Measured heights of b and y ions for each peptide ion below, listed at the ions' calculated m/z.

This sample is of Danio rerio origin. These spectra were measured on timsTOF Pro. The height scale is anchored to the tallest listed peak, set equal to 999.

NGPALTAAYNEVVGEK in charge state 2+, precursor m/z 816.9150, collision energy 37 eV
- Masse 333.1768 Int. 999 y3
- Masse 1079.5367 Int. 925 y10
- Masse 453.2456 Int. 715 b5
- Masse 1102.5164 Int. 579 b11
- Masse 269.1244 Int. 515 b3
- Masse 554.2933 Int. 505 b6
- Masse 276.1554 Int. 473 y2
- Masse 340.1616 Int. 463 b4
- Masse 937.4625 Int. 431 y8
- Masse 660.3563 Int. 337 y6
- Masse 1180.5845 Int. 337 y11
- Masse 696.3675 Int. 305 b8
- Masse 432.2453 Int. 294 y4
- Masse 774.3992 Int. 252 y7
- Masse 1008.4996 Int. 210 y9
- Masse 531.3137 Int. 200 y5
- Masse 1293.6685 Int. 200 y12
- Masse 625.3304 Int. 95 b7
- Masse 1201.5848 Int. 95 b12

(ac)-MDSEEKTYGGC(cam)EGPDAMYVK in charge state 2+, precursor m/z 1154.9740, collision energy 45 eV
- Masse 409.2445 Int. 999 y3
- Masse 289.0853 Int. 685 b2
- Masse 611.3221 Int. 534 y5
- Masse 1675.7455 Int. 465 y15
- Masse 1283.5394 Int. 418 y12
- Masse 505.1599 Int. 372 b4
- Masse 634.2025 Int. 256 b5
- Masse 880.4233 Int. 244 y8
- Masse 1226.5181 Int. 244 y11
- Masse 540.2850 Int. 139 y4
- Masse 863.3452 Int. 139 b7
- Masse 823.4019 Int. 128 y7
- Masse 1026.4084 Int. 128 b8
- Masse 1547.6505 Int. 116 y14
- Masse 1446.6028 Int. 105 y13

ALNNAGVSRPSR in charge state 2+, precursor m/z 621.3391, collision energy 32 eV
- Masse 515.3049 Int. 999 y4
- Masse 484.2514 Int. 689 b5
- Masse 943.5068 Int. 689 y9
- Masse 602.3369 Int. 637 y5
- Masse 640.3413 Int. 620 b7
- Masse 1067.5592 Int. 620 b11
- Masse 413.2143 Int. 603 b4
- Masse 883.4744 Int. 603 b9
- Masse 701.4053 Int. 586 y6
- Masse 359.2037 Int. 448 y3
- Masse 541.2729 Int. 224 b6
- Masse 758.4268 Int. 207 y7
- Masse 299.1714 Int. 172 b3
- Masse 1057.5497 Int. 172 y10
- Masse 829.4639 Int. 155 y8